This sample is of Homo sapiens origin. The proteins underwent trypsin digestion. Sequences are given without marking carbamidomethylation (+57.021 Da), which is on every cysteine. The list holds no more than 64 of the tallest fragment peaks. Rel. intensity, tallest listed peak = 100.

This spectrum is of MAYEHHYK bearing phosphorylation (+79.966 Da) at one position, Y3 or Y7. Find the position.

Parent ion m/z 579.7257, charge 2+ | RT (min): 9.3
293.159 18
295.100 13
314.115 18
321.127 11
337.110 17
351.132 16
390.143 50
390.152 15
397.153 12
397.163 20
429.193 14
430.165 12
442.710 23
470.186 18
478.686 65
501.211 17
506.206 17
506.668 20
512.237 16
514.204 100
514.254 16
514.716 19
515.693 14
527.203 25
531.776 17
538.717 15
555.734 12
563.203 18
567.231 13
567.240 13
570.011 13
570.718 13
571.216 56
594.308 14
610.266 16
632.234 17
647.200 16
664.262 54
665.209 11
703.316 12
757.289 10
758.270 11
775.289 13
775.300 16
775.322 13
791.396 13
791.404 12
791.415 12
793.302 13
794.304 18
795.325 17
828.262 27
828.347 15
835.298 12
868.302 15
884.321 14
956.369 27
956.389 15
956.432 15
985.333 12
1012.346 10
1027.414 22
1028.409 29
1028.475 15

It is on Y7, making the peptide MAYEHHY[+79.9663]K. The signal assigned to y2 at 390.143, y3 at 527.203 and y4 at 664.262 is compatible with Y7 and not with Y3.

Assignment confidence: secure
Peak assignments: 514.20 y7^2 | 478.69 y6^2 | 571.22 precursor-17^2 | 664.26 y4 | 390.14 y2 | 956.37 y6 | 527.20 y3 | 1027.41 y7 | 506.67 b7^2 | 501.21 internal AYEH | 647.20 internal EHHY[+79.9663] | 567.23 internal YEHH | 570.72 precursor-18^2 | 775.29 y5-18 | 793.30 y5 | 397.15 y5^2 | 1012.35 b7